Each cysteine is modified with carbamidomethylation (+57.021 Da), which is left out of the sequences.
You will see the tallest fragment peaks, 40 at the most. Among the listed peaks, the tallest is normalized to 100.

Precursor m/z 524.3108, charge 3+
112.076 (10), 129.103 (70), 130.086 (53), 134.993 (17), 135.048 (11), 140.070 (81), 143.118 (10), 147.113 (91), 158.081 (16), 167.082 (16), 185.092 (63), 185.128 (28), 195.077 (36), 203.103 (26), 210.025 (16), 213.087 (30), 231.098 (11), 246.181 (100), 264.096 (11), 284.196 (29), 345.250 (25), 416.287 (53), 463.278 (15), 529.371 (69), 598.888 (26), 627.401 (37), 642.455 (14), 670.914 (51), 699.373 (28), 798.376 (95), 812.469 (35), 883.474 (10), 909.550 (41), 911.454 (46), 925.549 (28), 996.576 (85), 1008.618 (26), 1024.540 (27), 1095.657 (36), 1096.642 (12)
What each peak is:
129.103 → y1-H2O
130.086 → y1-NH3
147.113 → y1
185.128 → internal LA
203.103 → a2
213.087 → b2-H2O
231.098 → b2
246.181 → y2
284.196 → internal LAV
345.250 → y3
416.287 → y4
529.371 → y5
598.888 → y11 2+
627.401 → y12 2+
642.455 → y6
670.914 → y13 2+
798.376 → b8-H2O
911.454 → b9-H2O
1024.540 → b10-H2O
Top candidate: ETSGGLRDLLLAVVK 99%
Mass error: +1.0 ppm
Intensity explained: 59%
Cleavages seen: 9 of 14
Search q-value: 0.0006
Neutral mass: 1569.911 Da
Order not fixed by the main ion series: E1-T2, G5-L9

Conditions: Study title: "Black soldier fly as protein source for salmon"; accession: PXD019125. The sample is from Salmo salar. Recorded for this sample: material: skin mucus; time: 7 weeks of feeding. The protease here was trypsin. Instrument = Q Exactive; fragmentation = HCD.